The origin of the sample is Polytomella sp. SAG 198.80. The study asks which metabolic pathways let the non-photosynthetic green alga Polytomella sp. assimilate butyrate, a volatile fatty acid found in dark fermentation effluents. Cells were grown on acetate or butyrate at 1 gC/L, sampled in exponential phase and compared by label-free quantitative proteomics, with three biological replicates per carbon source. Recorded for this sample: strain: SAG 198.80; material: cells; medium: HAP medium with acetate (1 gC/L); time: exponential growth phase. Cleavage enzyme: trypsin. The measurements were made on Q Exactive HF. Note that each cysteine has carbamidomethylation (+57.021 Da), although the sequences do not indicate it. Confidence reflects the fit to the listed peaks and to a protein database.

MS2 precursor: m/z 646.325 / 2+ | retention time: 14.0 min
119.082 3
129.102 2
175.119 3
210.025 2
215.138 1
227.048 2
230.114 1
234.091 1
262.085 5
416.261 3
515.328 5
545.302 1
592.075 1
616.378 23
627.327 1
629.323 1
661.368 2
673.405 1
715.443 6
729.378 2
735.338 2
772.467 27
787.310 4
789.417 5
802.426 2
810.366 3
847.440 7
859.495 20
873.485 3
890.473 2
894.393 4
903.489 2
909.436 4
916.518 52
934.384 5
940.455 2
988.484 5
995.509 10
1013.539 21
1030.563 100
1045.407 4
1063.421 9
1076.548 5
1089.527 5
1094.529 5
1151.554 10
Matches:
- TCNGSGVTVQIR, firm
PTMs: only the fixed ones | Formula: C51H90N18O19S | Protein: Uncharacterized protein (PPAR00522_LOCUS21770, A0A7S0VLS2)
Matched peaks: y10 = 1030.563, y9 = 916.518, y7 = 772.467, y5 = 616.378, y10-NH3 = 1013.539, y8 = 859.495, y6 = 715.443, b2 = 262.085, y4 = 515.328, y3 = 416.261, y1 = 175.119, a2 = 234.091